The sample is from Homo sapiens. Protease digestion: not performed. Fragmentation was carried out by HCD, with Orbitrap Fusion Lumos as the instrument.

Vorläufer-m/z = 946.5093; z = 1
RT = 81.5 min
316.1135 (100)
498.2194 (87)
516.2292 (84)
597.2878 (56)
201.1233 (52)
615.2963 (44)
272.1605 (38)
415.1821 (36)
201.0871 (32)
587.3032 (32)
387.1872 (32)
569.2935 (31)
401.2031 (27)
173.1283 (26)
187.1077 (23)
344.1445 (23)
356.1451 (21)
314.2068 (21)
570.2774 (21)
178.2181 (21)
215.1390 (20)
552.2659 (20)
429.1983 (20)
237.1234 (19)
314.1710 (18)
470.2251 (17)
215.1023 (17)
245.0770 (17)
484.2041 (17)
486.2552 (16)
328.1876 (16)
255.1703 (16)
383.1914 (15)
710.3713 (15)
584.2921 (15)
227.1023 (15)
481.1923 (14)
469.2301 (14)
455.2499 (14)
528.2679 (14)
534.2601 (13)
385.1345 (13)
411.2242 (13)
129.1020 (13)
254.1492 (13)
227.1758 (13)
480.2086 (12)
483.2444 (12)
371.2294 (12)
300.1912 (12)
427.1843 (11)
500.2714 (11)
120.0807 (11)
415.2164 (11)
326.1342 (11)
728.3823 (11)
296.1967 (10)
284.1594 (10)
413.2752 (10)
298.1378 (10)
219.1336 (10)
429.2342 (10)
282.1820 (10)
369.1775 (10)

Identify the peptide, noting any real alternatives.
SLAEDVLTV
Assignment confidence: 0.98

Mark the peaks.
219.1336 = y2 +TV, 201.1233 = b2 +SL, 272.1605 = b3 +A, 401.2031 = b4 +E, 516.2292 = b5 +D, 615.2963 = b6 +V, 728.3823 = b7 +L, 314.2068 = y3-18, 413.2752 = y4-18, 383.1914 = b4-18, 498.2194 = b5-18, 597.2878 = b6-18, 710.3713 = b7-18, 173.1283 = a2, 587.3032 = a6, 314.1710 = int(LAE), 316.1135 = int(AED), 326.1342 = int(EDV-18), 328.1876 = int(DVL), 344.1445 = int(EDV), 415.1821 = int(AEDV), 429.1983 = int(LAED), 429.2342 = int(DVLT)

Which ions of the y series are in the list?
y2.

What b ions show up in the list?
b2, b3, b4, b5, b6 and b7.

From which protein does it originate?
Alpha-1-syntrophin (SNTA1, Q13424), residues 34 to 42.

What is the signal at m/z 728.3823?
Identity of m/z 728.3823: b7 - the first 7 residues (SLAEDVL), charge 1+.